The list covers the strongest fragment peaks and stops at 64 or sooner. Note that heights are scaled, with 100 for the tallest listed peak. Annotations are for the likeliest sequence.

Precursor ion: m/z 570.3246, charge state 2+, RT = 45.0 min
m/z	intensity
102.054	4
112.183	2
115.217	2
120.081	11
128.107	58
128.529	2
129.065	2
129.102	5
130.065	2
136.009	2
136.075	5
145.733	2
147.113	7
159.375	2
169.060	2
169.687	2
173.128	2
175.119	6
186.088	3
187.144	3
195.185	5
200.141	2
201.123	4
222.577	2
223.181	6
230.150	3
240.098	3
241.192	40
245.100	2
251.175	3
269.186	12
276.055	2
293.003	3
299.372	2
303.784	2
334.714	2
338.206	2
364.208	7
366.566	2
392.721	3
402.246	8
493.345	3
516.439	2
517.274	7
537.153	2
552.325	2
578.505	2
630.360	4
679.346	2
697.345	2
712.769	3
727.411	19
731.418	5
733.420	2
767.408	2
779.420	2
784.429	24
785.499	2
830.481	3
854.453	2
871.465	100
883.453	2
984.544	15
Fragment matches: 175.119 is y1, 402.246 is y3, 517.274 is y4, 630.360 is y5, 727.411 is y6, 364.208 is y6²⁺, 784.429 is y7, 392.721 is y7²⁺, 871.465 is y8, 984.544 is y9, 269.186 is b2, 767.408 is y7-NH3, 251.175 is b2-H2O, 338.206 is b3-H2O, 128.107 is a1, 241.192 is a2, 173.128 is int LS-CO, 201.123 is int LS
Leading candidate: [Acetyl]-LLSGPLDQVR (0.99)
Modified residues: acetylation on the N-terminus; Calculated monoisotopic mass: 1138.6346 Da; Precursor mass error: +0.0 ppm; Explained intensity: 70%; Backbone bonds with an ion: 8 of 9; Protein match: Tyrosine-protein phosphatase non-receptor type 23 (PTPN23, Q9H3S7); Position in protein: 528-537; Observed mass: 1138.635 Da; Residues the ladder does not order: Q8-V9

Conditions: Organism(s): Homo sapiens. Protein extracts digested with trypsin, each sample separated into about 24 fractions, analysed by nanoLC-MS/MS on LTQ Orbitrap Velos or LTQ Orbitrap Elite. Cleaved with trypsin. Frag. method: HCD.